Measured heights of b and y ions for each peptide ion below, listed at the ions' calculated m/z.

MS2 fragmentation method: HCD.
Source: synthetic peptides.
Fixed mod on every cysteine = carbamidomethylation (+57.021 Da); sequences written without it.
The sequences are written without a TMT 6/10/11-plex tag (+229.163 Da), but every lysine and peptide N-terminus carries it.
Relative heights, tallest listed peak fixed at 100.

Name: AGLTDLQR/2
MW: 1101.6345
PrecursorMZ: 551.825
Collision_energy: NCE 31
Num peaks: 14
175.119 28 y1
301.207 9 b1
303.178 2 y2
358.229 3 b2
416.262 77 y3
471.313 8 b3
531.289 2 y4
572.361 7 b4
632.336 3 y5
687.387 100 b5
745.420 2 y6
800.472 17 b6
802.442 11 y7
928.530 16 b7

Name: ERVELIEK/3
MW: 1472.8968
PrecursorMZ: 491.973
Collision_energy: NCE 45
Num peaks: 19
258.161 44 b2++
307.695 7 b3++
359.213 23 b1
372.216 93 b4++
376.276 67 y1
428.758 18 b5++
485.300 8 b6++
505.318 100 y2
515.314 10 b2
549.821 11 b7++
558.353 6 y7++
614.382 6 b3
618.402 44 y3
731.486 16 y4
743.425 39 b4
856.509 20 b5
860.529 7 y5
969.593 7 b6
1098.636 6 b7

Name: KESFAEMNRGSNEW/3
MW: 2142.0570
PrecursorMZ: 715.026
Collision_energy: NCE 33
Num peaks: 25
205.097 32 y1
294.218 19 b1++
334.140 2 y2
358.739 73 b2++
402.255 62 b3++
475.789 58 b4++
511.308 50 b5++
575.829 100 b6++
587.428 5 b1
641.349 43 b7++
698.371 45 b8++
748.337 6 y6
776.421 8 b9++
803.503 4 b3
804.932 4 b10++
848.448 7 b11++
862.380 11 y7
905.470 15 b12++
969.991 30 b13++
1122.463 17 y9
1150.651 5 b6
1193.500 25 y10
1340.569 8 y11
1427.601 15 y12
1556.643 5 y13